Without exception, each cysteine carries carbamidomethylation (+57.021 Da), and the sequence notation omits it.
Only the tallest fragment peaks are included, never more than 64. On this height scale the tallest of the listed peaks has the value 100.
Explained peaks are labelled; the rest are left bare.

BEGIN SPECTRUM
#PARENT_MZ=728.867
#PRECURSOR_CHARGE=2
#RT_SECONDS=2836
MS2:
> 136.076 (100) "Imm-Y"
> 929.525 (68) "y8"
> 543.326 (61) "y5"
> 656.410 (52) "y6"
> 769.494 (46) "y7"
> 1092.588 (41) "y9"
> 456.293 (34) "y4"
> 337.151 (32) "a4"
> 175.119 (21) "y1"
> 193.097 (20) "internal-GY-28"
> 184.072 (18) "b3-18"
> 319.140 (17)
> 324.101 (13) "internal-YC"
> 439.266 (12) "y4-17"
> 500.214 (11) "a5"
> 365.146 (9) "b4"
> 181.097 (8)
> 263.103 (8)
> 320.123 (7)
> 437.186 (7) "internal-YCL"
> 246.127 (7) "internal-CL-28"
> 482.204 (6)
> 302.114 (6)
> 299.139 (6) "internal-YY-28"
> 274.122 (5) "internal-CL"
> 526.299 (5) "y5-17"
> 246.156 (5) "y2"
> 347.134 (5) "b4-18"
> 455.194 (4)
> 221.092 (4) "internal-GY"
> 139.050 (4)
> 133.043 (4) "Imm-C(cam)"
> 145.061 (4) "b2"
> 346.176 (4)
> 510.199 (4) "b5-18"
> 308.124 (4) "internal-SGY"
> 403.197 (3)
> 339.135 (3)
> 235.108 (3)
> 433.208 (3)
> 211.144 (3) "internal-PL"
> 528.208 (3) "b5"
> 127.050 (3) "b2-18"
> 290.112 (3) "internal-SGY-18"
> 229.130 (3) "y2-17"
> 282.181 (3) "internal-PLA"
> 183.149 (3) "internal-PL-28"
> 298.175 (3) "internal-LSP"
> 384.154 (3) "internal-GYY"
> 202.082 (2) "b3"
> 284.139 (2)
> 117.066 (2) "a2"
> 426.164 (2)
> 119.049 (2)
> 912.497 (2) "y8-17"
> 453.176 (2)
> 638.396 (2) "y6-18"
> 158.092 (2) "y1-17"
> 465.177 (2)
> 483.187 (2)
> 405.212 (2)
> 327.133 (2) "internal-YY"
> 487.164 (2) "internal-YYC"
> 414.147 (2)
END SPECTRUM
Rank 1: GSGYYCLLSPLAR
Confidence: almost certain
Also possible: nothing close
Mods: only the fixed ones
Molecular formula: C65H101N17O19S
Explained intensity: 87%

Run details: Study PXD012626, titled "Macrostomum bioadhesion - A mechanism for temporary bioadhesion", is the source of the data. The sample was taken from Macrostomum lignano. Experimental condition: strain: DV1. Cleaved with trypsin. MS instrument: Q Exactive | fragmentation: HCD.